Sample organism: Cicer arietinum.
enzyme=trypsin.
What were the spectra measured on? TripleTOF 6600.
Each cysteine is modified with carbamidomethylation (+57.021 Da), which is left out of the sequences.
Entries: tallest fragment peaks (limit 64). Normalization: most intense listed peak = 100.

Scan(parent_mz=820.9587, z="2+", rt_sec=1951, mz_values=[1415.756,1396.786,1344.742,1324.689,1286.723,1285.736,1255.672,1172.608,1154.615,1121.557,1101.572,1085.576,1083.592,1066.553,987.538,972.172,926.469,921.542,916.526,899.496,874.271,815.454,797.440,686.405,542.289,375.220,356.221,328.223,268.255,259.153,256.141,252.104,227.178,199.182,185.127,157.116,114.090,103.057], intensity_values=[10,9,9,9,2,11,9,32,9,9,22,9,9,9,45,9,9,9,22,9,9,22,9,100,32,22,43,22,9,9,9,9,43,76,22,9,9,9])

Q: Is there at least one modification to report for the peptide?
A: No, there is none to report.

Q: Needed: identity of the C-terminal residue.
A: That is lysine (K).

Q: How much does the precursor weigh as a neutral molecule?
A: Computed: 1639.903 Da. Method: (m/z − 1.00728) × 2.

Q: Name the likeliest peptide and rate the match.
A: LLELANATEPTILDK
Certainty: 99%

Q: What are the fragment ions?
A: [(185.127, "internal LA"), (199.182, "a2"), (227.178, "b2"), (328.223, "a3"), (356.221, "b3"), (375.220, "y3"), (542.289, "y10-H2O++"), (686.405, "y6"), (797.440, "y7-H2O"), (815.454, "y7"), (987.538, "y9"), (1101.572, "y10"), (1154.615, "y11-H2O"), (1172.608, "y11")]

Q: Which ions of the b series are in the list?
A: b2 and b3.

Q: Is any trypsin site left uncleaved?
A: Missed cleavages: none.